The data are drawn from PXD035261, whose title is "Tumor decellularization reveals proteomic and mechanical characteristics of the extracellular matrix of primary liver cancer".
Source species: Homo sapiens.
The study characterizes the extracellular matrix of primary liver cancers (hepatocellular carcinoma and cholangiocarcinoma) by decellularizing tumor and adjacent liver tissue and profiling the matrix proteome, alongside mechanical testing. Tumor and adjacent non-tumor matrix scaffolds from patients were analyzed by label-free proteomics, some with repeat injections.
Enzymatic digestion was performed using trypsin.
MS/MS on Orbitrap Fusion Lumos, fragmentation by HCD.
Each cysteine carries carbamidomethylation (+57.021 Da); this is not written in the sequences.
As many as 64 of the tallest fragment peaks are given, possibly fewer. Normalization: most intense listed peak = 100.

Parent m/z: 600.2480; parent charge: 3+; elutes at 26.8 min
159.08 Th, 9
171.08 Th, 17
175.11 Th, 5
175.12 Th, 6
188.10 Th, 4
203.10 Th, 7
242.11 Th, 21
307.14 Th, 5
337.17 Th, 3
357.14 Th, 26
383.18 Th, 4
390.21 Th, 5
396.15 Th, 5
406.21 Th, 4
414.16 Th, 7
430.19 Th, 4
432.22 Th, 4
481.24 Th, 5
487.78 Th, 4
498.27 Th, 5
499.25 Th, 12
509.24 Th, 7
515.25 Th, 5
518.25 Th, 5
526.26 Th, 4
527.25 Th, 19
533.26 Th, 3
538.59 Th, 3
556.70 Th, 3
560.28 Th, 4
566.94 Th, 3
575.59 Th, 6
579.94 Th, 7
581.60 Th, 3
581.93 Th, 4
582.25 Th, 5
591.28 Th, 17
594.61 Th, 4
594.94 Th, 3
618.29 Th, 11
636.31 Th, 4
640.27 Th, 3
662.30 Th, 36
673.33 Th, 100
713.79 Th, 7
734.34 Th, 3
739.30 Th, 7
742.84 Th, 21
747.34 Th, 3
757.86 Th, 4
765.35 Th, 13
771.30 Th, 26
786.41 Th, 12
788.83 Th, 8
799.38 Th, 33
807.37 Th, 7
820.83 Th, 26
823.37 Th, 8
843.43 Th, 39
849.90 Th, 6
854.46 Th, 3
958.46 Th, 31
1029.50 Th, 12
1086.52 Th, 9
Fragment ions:
y2+ 307.14
y3+ 406.21
y5+ 618.29
y6+ 747.34
y10++ 640.27
y11++ 713.79
y12++ 771.30
y13++ 820.83
b2+ 159.08
y12-CH4SO++ 739.30
y13-CH4SO++ 788.83
Putative IDs:
#1 SAVDM[Oxidation]DECKEPDVCK	0.90
Mods: oxidation on M5
Formula: C70H115N19O30S3
Calculated monoisotopic mass: 1797.7219 Da
Explained intensity: 16%
Bonds covered: 8 of 14
Source protein: Fibrillin-1 (FBN1, P35555)
Residues: 2124-2138
Cleavage: one end was not made by the enzyme
Order not shown by the fragments: S1-A2, D6-K9, P11-D12, C14-K15